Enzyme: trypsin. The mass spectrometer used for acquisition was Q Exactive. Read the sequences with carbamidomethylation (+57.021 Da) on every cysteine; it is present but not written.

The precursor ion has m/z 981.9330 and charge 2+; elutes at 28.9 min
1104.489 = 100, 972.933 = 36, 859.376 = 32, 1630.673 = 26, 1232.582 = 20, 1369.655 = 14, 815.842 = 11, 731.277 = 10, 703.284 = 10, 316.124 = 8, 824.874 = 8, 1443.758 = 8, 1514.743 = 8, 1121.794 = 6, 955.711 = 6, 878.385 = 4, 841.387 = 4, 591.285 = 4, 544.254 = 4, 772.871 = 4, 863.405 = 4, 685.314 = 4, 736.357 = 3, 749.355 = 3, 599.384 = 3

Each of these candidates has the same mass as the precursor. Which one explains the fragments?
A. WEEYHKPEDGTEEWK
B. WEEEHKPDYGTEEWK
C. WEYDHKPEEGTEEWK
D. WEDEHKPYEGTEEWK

Best fit: C
How many b and y ions does each candidate match? 5 for A, 5 for B, 12 for C and 6 for D.

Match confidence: almost certain
Ion assignments: 591.285 y4 | 749.355 y6 +GT | 878.385 y7 +E | 1104.489 y9 +PE | 1232.582 y10 +K | 1369.655 y11 +H | 685.314 y11 2+ | 316.124 b2 +WE | 731.277 b5 +YDH | 859.376 b6 +K | 1630.673 b13 | 815.842 b13 2+ | 703.284 a5 | 972.933 precursor-H2O 2+ | 544.254 internal YDHK